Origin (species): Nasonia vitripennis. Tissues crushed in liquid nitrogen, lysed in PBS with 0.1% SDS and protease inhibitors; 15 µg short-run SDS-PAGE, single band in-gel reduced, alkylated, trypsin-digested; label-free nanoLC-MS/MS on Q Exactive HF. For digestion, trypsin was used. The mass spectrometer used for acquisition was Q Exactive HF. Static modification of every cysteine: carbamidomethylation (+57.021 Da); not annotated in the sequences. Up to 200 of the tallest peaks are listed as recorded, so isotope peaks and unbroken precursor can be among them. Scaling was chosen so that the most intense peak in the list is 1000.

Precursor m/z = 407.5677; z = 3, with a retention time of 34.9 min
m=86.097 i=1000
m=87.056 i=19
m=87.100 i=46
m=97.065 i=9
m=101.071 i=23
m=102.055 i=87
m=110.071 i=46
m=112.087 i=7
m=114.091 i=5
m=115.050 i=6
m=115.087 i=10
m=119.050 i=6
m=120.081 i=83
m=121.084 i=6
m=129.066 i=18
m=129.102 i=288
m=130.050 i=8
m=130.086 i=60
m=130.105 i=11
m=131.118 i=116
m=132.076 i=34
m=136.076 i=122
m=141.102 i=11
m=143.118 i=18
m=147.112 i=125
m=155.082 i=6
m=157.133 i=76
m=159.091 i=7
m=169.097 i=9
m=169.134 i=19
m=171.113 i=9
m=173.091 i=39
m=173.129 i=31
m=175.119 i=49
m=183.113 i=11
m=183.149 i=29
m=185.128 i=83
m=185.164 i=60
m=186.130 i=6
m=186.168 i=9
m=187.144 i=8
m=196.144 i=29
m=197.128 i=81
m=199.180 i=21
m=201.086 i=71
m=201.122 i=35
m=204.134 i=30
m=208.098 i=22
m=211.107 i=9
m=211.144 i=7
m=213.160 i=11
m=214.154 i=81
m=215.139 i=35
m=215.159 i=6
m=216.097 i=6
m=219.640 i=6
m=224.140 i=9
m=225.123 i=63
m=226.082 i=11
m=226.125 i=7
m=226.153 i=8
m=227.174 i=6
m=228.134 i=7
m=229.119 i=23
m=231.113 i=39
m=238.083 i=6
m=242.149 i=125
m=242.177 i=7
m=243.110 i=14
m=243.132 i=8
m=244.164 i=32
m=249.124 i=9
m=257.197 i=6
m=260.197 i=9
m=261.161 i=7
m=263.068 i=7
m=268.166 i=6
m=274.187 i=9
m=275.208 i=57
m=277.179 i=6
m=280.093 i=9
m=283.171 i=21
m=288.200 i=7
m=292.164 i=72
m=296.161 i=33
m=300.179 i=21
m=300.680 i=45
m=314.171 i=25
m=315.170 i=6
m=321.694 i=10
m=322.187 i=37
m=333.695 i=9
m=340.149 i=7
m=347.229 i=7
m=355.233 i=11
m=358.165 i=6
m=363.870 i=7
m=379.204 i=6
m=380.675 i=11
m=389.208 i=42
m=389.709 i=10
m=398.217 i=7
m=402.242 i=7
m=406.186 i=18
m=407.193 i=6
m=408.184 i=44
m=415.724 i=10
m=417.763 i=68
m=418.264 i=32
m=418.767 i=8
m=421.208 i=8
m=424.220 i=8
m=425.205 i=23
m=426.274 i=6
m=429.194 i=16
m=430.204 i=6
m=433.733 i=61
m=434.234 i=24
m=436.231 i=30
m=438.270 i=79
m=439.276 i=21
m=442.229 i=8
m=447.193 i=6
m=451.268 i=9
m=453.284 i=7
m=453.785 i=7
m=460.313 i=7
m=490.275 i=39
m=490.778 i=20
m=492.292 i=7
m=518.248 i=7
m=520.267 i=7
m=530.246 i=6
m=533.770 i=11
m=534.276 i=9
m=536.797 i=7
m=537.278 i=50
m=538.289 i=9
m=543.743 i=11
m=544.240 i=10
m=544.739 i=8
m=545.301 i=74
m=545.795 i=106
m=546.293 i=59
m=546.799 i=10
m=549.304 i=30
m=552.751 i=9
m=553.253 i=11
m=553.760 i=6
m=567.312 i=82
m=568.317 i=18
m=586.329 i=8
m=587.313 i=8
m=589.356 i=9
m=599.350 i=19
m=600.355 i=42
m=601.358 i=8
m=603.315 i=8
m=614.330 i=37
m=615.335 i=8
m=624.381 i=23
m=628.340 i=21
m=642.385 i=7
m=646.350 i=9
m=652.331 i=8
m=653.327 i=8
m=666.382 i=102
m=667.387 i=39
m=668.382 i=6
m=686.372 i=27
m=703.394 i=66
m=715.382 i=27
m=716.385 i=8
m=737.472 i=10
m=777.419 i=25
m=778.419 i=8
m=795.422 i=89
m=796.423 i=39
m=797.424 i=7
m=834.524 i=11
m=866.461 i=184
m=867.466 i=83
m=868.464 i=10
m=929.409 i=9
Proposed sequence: IQIAEVEYKK
Reliability: secure, 99%
Mods: none; Precursor error: +0.0 ppm; Share of listed intensity explained: 65%; Bond coverage: 8 of 9; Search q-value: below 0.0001; Neutral mass: 1219.681 Da
What each peak is: {"86.10": "imm L/I", "87.10": "imm L/I M+1", "101.07": "imm Q", "102.06": "imm E", "129.10": "y_1-H2O", "130.09": "y_1-NH3", "130.11": "y_1-H2O M+1", "136.08": "imm Y", "147.11": "y_1", "157.13": "IA-CO internal", "173.09": "AE-CO internal", "185.13": "IA internal", "186.13": "IA internal M+1", "201.09": "AE internal", "201.12": "EV-CO internal", "211.11": "EV-H2O internal", "214.15": "a_2", "215.16": "a_2 M+1", "219.64": "y_3²⁺", "224.14": "b_2-H2O", "225.12": "b_2-NH3", "226.13": "b_2-NH3 M+1", "229.12": "EV internal", "242.15": "b_2", "257.20": "y_2-H2O", "275.21": "y_2", "292.16": "YK internal", "296.16": "IAE-H2O internal", "314.17": "IAE internal", "333.70": "y_5²⁺", "355.23": "b_3", "389.21": "y_6-H2O²⁺", "389.71": "y_6-H2O²⁺ M+1", "398.22": "y_6²⁺", "421.21": "EYK internal", "426.27": "b_4", "429.19": "AEVE internal", "433.73": "y_7²⁺", "434.23": "y_7²⁺ M+1", "438.27": "y_3", "439.28": "y_3 M+1", "442.23": "QIAE internal", "490.28": "y_8²⁺", "490.78": "y_8²⁺ M+1", "538.29": "b_5-NH3", "545.30": "y_9-H2O²⁺", "545.80": "y_9-NH3²⁺", "546.29": "y_9-NH3²⁺ M+1", "546.80": "y_9-NH3²⁺ M+2", "549.30": "y_4-H2O", "567.31": "y_4", "568.32": "y_4 M+1", "666.38": "y_5", "667.39": "y_5 M+1", "777.42": "y_6-H2O", "778.42": "y_6-H2O M+1", "795.42": "y_6", "796.42": "y_6 M+1", "797.42": "y_6 M+2", "866.46": "y_7", "867.47": "y_7 M+1", "868.46": "y_7 M+2"}